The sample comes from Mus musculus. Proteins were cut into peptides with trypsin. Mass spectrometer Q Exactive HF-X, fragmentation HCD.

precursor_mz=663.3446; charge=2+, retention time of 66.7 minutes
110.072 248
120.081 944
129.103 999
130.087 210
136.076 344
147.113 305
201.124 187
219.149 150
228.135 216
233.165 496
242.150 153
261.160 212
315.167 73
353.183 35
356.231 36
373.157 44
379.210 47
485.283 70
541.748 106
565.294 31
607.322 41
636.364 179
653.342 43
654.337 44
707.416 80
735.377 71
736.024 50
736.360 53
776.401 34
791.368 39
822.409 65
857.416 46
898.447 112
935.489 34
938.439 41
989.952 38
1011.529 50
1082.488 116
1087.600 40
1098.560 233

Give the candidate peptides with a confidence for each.
VQSLYQEVFGR
Probability: 99%

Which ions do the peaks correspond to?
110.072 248 none
120.081 944 F immonium
129.103 999 none
130.087 210 none
136.076 344 Y immonium
147.113 305 none
201.124 187 none
219.149 150 none
228.135 216 b2
233.165 496 none
242.150 153 none
261.160 212 none
315.167 73 b3
353.183 35 none
356.231 36 none
373.157 44 none
379.210 47 y3
485.283 70 none
541.748 106 none
565.294 31 none
607.322 41 y5
636.364 179 none
653.342 43 none
654.337 44 parent-H2O^2
707.416 80 none
735.377 71 y6
736.024 50 none
736.360 53 none
776.401 34 none
791.368 39 none
822.409 65 none
857.416 46 none
898.447 112 y7
935.489 34 none
938.439 41 none
989.952 38 none
1011.529 50 y8
1082.488 116 none
1087.600 40 none
1098.560 233 y9

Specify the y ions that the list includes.
y3, y5, y6, y7, y8 and y9.

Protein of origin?
Endoplasmic reticulum membrane sensor NFE2L1 (Nfe2l1, Q61985), residues 683 to 693.

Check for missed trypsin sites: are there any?
None present.